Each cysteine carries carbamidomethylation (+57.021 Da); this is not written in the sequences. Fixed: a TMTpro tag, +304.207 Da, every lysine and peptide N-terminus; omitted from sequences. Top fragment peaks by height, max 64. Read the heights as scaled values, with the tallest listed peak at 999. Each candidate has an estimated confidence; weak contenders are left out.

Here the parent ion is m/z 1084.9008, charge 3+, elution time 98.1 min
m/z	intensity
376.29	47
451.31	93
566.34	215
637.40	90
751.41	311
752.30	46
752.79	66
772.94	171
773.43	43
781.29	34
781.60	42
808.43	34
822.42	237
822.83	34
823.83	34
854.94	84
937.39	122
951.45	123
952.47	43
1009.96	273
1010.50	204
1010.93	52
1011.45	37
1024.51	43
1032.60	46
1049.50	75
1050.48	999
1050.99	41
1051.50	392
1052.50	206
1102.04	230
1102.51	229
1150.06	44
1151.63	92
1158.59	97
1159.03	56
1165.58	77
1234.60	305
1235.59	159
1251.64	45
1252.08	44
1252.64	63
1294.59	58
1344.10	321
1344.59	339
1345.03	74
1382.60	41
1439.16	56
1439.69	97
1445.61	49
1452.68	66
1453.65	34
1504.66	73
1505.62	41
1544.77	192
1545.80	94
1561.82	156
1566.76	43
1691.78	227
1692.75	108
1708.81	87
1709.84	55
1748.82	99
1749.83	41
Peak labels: {"451.31": "y_1 +K", "566.34": "y_2 +D", "637.40": "y_3 +A", "751.41": "y_4 +N", "822.42": "y_5 +A", "951.45": "y_6 +E", "1052.50": "y_7 +T", "1165.58": "y_8 +L", "1294.59": "y_9 +E", "1504.66": "y_11 +PL", "752.79": "y_11^2+", "1561.82": "y_12 +G", "781.60": "y_12^2+", "1708.81": "y_13 +F", "854.94": "y_13^2+", "1009.96": "y_16^2+ +PNV", "1102.04": "y_18^2+ +PS", "1158.59": "y_19^2+ +L", "1439.69": "y_24^2+", "808.43": "b_5", "937.39": "b_6 +E", "1050.48": "b_7 +L", "1234.60": "b_9 +PS", "1445.61": "b_11 +PN", "1544.77": "b_12 +V", "1691.78": "b_13 +F", "1748.82": "b_14 +G", "1151.63": "b_19^2+", "1251.64": "b_21^2+ +EA", "1344.59": "b_23^2+ +NA", "752.30": "y_4 isotope", "1235.59": "b_9 isotope", "1505.62": "y_11 isotope", "1545.80": "b_12 isotope", "1692.75": "b_13 isotope", "1709.84": "y_13 isotope", "1749.83": "b_14 isotope"}
Sequence: APN[Deamidated]GYELPSPNVFGPLELTEANADK
Probability: 90%
Alternatives: none close
Modified residues: deamidation on N3
Elemental formula: C134[13C]14H228N30[15N]4O47
Calculated mass: 3251.6847 Da
Precursor error: -1.3 ppm
Explained intensity: 71%
Cleavages seen: 18 of 24
Residues whose order the peaks leave open: P2-Y5, P8-S9, P10-N11, P15-L16

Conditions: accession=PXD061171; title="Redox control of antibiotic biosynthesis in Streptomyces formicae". Sample origin: Streptomyces formicae. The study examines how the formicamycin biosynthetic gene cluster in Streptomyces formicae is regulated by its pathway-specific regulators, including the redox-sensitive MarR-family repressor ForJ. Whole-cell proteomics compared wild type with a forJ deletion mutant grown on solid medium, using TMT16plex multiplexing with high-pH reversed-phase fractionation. The sample: material: whole-cell biomass; medium: SFM agar; time: 5 days growth. The digest was prepared with trypsin. Acquired on Orbitrap Eclipse with CID. The fragment scans are low resolution (about ±0.5 m/z).